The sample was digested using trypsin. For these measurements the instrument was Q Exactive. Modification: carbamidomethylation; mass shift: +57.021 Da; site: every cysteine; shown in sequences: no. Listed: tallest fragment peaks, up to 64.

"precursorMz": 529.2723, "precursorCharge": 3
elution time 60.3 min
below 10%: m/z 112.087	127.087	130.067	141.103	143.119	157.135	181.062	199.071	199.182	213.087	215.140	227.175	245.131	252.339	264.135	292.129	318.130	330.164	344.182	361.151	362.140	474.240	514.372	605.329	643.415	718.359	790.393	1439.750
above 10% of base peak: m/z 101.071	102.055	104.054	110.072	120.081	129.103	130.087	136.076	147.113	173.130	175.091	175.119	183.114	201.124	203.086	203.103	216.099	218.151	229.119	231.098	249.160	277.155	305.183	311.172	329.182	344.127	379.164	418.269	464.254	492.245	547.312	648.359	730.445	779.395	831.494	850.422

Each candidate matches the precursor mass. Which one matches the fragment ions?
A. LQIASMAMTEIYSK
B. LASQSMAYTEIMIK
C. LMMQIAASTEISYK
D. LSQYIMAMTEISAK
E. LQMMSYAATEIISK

Best fit: D

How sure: very high
Assignments: 101.071 -> imm(Q) | 102.055 -> imm(E) | 104.054 -> imm(M) | 129.103 -> y1-H2O | 130.087 -> y1-NH3 | 136.076 -> imm(Y) | 147.113 -> y1 | 173.130 -> a2 | 175.091 -> internal MA-CO | 183.114 -> b2-H2O | 201.124 -> b2 | 203.086 -> internal MA | 203.103 -> internal TE-CO | 213.087 -> internal TE-H2O | 216.099 -> internal SQ | 218.151 -> y2 | 231.098 -> internal TE | 245.131 -> internal IM | 249.160 -> internal YI-CO | 264.135 -> internal QY-CO | 277.155 -> internal YI | 292.129 -> internal QY | 305.183 -> y3 | 311.172 -> b3-H2O | 329.182 -> b3 | 330.164 -> internal EIS | 344.127 -> internal MTE-H2O | 344.182 -> internal TEI | 361.151 -> internal SQY-H2O | 362.140 -> internal MTE | 379.164 -> internal SQY | 418.269 -> y4 | 464.254 -> a4 | 474.240 -> b4-H2O | 492.245 -> b4 | 547.312 -> y5 | 605.329 -> b5 | 648.359 -> y6 | 718.359 -> b6-H2O | 779.395 -> y7 | 790.393 -> b7-NH3